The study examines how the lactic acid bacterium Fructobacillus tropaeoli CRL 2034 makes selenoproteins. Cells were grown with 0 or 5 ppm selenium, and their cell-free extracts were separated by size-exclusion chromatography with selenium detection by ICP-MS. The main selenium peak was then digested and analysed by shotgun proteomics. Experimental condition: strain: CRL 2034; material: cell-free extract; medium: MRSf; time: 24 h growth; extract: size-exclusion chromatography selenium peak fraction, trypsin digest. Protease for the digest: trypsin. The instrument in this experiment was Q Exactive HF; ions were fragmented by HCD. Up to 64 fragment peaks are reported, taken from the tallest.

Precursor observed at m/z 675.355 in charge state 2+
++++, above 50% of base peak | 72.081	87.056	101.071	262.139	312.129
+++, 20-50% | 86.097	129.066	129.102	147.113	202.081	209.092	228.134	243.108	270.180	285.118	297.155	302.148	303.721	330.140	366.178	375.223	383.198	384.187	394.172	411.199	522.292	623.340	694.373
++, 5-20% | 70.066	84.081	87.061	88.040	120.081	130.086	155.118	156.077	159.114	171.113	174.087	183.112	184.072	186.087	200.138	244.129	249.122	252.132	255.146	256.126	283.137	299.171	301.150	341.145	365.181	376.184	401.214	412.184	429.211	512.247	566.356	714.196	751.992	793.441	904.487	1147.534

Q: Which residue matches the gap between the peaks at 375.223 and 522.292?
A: The observed gap, 147.069, agrees with the residue mass of phenylalanine (F), 147.068.

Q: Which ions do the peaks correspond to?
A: 72.081 (Imm-V); 84.081 (Imm-K-NH3); 86.097 (Imm-L/I); 87.056 (Imm-N); 88.040 (Imm-D); 101.071 (a2); 120.081 (Imm-F); 129.066 (b2); 129.102 (y1-H2O); 130.086 (y1-NH3); 147.113 (y1); 171.113 (internal VA); 174.087 (internal NS-CO); 184.072 (internal NS-H2O); 186.087 (internal AN); 200.138 (internal VQ-CO); 202.081 (internal NS); 228.134 (internal VQ); 243.108 (b3); 244.129 (y2-H2O); 249.122 (internal TF); 262.139 (y2); 283.137 (internal NSV-H2O); 299.171 (internal QVA); 301.150 (internal NSV); 302.148 (a4); 312.129 (b4-H2O); 330.140 (b4); 375.223 (y3); 376.184 (internal FLD); 401.214 (a5); 411.199 (b5-H2O); 412.184 (b5-NH3); 429.211 (b5); 522.292 (y4); 623.340 (y5); 694.373 (y6); 793.441 (y7)

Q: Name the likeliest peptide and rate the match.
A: GANSVQVATFLDK
Conf.: 99%

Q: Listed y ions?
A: y1, y2, y3, y4, y5, y6 and y7.

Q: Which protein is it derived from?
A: Hypoxanthine phosphoribosyltransferase (FTRO_0040450, A0A3F3GZE0), residues 118 to 130.

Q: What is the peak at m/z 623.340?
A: The ion y5 accounts for m/z 623.340: the last 5 residues (TFLDK), charge 1+.

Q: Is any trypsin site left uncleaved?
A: No site was missed.